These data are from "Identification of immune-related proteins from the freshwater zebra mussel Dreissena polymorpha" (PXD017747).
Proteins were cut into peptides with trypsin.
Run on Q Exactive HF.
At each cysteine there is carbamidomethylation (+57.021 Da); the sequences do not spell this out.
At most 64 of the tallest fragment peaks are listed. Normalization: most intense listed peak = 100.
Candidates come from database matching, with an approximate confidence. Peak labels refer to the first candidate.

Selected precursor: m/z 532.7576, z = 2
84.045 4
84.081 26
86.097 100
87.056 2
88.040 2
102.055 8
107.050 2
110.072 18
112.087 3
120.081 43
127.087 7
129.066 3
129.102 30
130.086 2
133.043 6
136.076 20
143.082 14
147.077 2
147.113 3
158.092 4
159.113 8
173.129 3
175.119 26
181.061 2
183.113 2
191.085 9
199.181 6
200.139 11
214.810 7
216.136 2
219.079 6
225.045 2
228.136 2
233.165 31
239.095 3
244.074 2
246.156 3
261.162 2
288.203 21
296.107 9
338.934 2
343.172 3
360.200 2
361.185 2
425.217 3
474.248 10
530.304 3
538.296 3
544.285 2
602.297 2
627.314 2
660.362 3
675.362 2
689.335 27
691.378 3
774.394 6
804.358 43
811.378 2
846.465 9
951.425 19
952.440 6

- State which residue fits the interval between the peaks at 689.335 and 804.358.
  It works out to 115.023, which fits aspartate (D) (residue mass 115.027).

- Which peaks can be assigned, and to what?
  {"y1 +R": 175.119, "y2 +A": 246.156, "y3 +N": 360.200, "y4 +N": 474.248, "y5 +Q": 602.297, "y6 +S": 689.335, "y7 +D": 804.358, "y8 +F": 951.425, "b2 +IF": 261.162, "y1-NH3": 158.092, "y3-NH3": 343.172, "a2": 233.165, "immonium Q-NH3": 84.045, "immonium L/I": 86.097, "immonium N": 87.056, "immonium D": 88.040, "immonium R-NH3": 112.087, "immonium F": 120.081}

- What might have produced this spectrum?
  1. IFDSQNNAR (0.99)

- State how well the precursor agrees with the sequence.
  Against the calculated m/z of 532.7596, the error is -3.8 ppm.

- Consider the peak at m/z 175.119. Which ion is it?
  Ion: y1. m/z: 175.119. Corresponds to the last residue (R), charge 1+.